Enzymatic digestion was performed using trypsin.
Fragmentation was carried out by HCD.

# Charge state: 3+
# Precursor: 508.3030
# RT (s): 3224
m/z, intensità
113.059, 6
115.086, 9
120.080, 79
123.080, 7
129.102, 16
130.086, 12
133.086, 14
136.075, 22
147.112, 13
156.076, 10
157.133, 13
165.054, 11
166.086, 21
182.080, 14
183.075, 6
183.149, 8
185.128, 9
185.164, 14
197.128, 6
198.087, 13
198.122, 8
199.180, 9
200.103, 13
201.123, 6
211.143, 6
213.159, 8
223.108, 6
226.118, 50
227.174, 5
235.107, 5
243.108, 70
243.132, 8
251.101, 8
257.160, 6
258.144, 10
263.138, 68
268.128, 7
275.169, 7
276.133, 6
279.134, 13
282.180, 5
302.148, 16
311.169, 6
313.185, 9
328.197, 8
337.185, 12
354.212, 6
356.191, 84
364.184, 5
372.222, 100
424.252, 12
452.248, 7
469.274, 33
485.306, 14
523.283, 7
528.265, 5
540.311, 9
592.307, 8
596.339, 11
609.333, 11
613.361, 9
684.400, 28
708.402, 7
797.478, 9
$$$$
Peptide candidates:
1) [+57.0215]-ANLIASVLAQIPQK | 70%
Precursor neutral mass: 1521.887 Da
Peak identities:
129.102 y1-H2O
130.086 y1-NH3
147.112 y1
157.133 internal-IA-CO
183.149 internal-IP-CO
185.128 internal-IA
185.164 internal-VL-CO
198.122 internal-PQ-CO
199.180 internal-LI-CO
200.103 internal-AQ
211.143 internal-IP
213.159 internal-VL
226.118 internal-PQ
227.174 internal-LI
243.108 b2
257.160 y2-H2O
258.144 y2-NH3
275.169 y2
313.185 internal-LAQ
328.197 a3
354.212 y3-H2O
356.191 b3
372.222 y3
452.248 b4-NH3
469.274 b4
485.306 y4
523.283 b5-NH3
540.311 b5
596.339 y5-NH3
609.333 b6-H2O
613.361 y5
684.400 y6
708.402 b7-H2O
797.478 y7